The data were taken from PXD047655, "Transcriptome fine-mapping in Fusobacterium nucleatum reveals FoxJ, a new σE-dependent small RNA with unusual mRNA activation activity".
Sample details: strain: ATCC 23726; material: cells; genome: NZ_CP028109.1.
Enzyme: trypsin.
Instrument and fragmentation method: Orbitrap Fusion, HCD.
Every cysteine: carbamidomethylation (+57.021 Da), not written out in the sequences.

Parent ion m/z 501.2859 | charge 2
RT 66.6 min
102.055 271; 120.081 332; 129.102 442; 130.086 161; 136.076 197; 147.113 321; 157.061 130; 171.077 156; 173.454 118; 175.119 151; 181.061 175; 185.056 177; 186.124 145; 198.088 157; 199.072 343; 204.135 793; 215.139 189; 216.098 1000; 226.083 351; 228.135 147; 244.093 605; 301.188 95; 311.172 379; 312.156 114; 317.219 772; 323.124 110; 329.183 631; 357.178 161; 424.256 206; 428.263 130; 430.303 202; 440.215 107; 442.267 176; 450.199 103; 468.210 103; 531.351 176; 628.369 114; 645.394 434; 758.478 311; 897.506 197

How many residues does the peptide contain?
9 residues.

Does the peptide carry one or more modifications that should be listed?
The answer is no.

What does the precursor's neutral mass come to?
1000.557 Da; that is (m/z − 1.00728) times 2.

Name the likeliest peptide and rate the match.
NEINTIIGK
P(correct): 0.99
Alternative assignments: none found

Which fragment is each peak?
imm(E) 102.055; y1-H2O 129.102; y1-NH3 130.086; y1 147.113; y2-H2O 186.124; y2 204.135; int. TI 215.139; a2 216.098; b2-H2O 226.083; int. IN 228.135; b2 244.093; y3 317.219; a3 329.183; b3 357.178; y4 430.303; int. INTI 442.267; y5 531.351; y6-NH3 628.369; y6 645.394; y7 758.478

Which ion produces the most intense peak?
The ion a2 gives the peak at m/z 216.098; it corresponds to the first 2 residues (NE), charge 1+, minus CO.

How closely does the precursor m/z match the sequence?
Expected m/z 501.2849; deviation +1.9 ppm.

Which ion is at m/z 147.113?
m/z 147.113 is y1: the last residue (K), charge 1+.

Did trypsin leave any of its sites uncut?
No.